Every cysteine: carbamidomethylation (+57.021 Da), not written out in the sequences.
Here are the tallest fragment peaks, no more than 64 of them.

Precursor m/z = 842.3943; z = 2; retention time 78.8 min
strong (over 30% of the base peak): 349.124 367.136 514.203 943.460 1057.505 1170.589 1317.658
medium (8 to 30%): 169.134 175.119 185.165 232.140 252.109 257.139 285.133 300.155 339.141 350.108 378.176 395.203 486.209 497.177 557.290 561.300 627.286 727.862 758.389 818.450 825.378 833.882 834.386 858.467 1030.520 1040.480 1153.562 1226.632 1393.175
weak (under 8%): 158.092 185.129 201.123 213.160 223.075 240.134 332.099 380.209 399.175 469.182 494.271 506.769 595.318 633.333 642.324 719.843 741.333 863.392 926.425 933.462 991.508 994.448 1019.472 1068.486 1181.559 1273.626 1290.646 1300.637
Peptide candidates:
1) DNHFLNGQYTVYGR (prob. 0.99)
Modified residues: none
Chemical formula: C75H106N22O23
Theoretical neutral mass: 1682.7801 Da
Mass error: -3.6 ppm
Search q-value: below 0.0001
Species: Ruegeria pomeroyi
Stretches of unproven order: D1-N2, G7-Q8
Identified fragments: 158.092 (y1-NH3+); 175.119 (y1+); 201.123 (internal TV); 232.140 (y2+); 252.109 (internal NH); 257.139 (internal HF-CO); 285.133 (internal HF); 339.141 (a3+); 349.124 (b3-H2O+); 350.108 (b3-NH3+); 367.136 (b3+); 378.176 (y3-NH3+); 395.203 (y3+); 399.175 (internal NHF); 486.209 (a4+); 494.271 (y4+); 497.177 (b4-NH3+); 514.203 (b4+); 595.318 (y5+); 627.286 (b5+); 727.862 (y12++); 741.333 (b6+); 758.389 (y6+); 833.882 (p-NH3++); 834.386 (p-NH3++ isotope); 943.460 (y8+); 1040.480 (y9-NH3+); 1057.505 (y9+); 1153.562 (y10-NH3+); 1170.589 (y10+); 1300.637 (y11-NH3+); 1317.658 (y11+)

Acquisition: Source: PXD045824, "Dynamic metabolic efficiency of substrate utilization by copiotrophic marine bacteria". Species listed for the study: Alteromonas macleodii and Ruegeria pomeroyi DSS-3. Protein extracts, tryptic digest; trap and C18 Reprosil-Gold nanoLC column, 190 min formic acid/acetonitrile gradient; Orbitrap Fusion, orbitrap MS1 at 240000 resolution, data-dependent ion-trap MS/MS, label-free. Protein cleavage by trypsin. Measured on Orbitrap Fusion.